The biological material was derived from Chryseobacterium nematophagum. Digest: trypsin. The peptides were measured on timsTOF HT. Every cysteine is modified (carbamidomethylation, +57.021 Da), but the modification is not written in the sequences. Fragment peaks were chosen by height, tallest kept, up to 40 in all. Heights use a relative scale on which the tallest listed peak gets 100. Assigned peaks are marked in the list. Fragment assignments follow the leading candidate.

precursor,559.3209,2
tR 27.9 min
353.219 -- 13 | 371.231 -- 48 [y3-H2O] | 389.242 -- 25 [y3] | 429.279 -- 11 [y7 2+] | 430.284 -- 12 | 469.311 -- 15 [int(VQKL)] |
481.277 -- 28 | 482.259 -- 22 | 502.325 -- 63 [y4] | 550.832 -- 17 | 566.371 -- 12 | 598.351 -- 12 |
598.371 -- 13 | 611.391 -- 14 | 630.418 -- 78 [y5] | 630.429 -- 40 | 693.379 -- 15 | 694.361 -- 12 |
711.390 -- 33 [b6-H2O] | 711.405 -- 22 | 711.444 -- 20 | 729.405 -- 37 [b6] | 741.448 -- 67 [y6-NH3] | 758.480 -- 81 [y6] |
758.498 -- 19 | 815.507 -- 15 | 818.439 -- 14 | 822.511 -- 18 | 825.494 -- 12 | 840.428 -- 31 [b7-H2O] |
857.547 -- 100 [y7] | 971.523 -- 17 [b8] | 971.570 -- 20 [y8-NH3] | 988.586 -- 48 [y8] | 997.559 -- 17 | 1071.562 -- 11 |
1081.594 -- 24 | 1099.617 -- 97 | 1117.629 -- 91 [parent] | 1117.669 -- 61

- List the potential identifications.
  EMVQKLELK
Confidence: near certain, 99%
Lower-ranked matches: none close

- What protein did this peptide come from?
  Aromatic hydrocarbon degradation protein (D1632_02810, A0A3M7LDW7), residues 130 to 138; the same sequence is also encoded elsewhere (other genes: 1).

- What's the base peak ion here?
  The peak at m/z 857.547 is assigned to y7, which represents the last 7 residues (VQKLELK), charge 1+.